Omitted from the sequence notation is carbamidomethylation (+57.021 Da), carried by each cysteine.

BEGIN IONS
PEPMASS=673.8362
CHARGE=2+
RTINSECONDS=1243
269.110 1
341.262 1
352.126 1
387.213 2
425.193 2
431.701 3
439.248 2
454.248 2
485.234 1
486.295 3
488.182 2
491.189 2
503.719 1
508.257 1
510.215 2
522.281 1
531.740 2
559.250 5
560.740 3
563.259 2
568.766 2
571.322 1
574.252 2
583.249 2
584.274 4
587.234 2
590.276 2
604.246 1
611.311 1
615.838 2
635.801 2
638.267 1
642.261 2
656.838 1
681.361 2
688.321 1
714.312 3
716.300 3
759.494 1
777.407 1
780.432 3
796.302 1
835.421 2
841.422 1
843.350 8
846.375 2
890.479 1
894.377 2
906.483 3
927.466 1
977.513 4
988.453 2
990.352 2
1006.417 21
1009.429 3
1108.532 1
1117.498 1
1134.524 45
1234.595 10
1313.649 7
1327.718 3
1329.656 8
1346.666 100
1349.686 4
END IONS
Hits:
1. LVKYEMYEGSK | 99%
Mods: none
Formula: C61H95N13O19S
Calculated mass: 1345.6588 Da
Mass error: -0.7 ppm
Matched intensity: 60%
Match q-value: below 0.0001
Neutral mass: 1345.658 Da
Interpreted peaks: {"p": 1346.666, "y9": 1134.524, "y8": 1006.417, "y7": 843.350, "y9-NH3 2+": 559.250, "y6": 714.312, "y9-NH3": 1117.498, "b7": 927.466, "y8 2+": 503.719}

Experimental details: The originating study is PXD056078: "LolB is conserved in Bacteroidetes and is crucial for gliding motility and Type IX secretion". Sample species: Flavobacterium johnsoniae. The digest was prepared with trypsin. Analysis was carried out on timsTOF Pro.